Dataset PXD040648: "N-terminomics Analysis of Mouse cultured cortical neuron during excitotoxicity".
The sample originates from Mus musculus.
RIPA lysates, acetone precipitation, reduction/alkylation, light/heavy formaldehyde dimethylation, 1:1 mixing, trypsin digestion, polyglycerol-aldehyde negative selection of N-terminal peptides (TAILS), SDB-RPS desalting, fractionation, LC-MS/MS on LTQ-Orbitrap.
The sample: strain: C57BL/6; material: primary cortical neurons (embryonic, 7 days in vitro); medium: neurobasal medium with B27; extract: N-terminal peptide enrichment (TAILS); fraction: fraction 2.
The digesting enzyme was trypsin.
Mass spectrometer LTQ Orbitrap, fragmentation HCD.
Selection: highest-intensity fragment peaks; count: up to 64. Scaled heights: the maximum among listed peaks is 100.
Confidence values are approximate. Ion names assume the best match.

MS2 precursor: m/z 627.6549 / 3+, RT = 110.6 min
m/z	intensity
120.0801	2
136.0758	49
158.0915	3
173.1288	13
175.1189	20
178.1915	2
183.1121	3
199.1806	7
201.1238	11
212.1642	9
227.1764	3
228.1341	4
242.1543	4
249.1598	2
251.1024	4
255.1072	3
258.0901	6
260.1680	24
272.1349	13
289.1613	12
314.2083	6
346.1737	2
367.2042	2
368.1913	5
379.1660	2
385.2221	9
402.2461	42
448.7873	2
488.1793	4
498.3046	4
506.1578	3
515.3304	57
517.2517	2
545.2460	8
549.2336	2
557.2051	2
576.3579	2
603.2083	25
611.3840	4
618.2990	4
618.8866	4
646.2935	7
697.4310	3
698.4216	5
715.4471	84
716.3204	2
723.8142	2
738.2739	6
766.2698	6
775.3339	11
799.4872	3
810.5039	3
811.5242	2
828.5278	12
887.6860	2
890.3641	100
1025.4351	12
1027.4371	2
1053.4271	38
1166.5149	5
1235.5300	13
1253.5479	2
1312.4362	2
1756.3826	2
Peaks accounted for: [(175.1189, "y1 +R"), (289.1613, "y2 +N"), (402.2461, "y3 +L"), (515.3304, "y4 +I"), (715.4471, "y6 +SL"), (828.5278, "y7 +L"), (775.3339, "b6"), (890.3641, "b7 +D"), (1053.4271, "b8 +Y"), (1166.5149, "b9 +L"), (1253.5479, "b10 +S"), (158.0915, "y1-NH3"), (272.1349, "y2-NH3"), (385.2221, "y3-NH3"), (498.3046, "y4-NH3"), (611.3840, "y5-NH3"), (697.4310, "y6-H2O"), (698.4216, "y6-NH3"), (810.5039, "y7-H2O"), (379.1660, "b6-H2O^2+"), (1235.5300, "b10-H2O"), (173.1288, "LS-CO internal"), (183.1121, "LS-H2O internal"), (199.1806, "LI-CO internal"), (201.1238, "LS internal"), (227.1764, "LI internal"), (228.1341, "LN internal"), (258.0901, "PC(+57.02) internal"), (314.2083, "LSL internal"), (488.1793, "PC(+57.02)TE internal"), (506.1578, "C(+57.02)TED internal"), (603.2083, "PC(+57.02)TED internal"), (766.2698, "PC(+57.02)TEDY internal"), (136.0758, "Y immonium")]
Interpretation: RMPC(+57.02)TEDYLSLILNR
Match probability: 90%
Also possible: none
Molecular formula: C80H133N23O25S2; Monoisotopic mass: 1879.9284 Da; Mass error: +7.7 ppm; Intensity explained: 82%; Backbone bonds with an ion: 9 of 14; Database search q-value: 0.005; Organism: Bos taurus; Observed mass: 1879.943 Da; Termini: one end was not made by the enzyme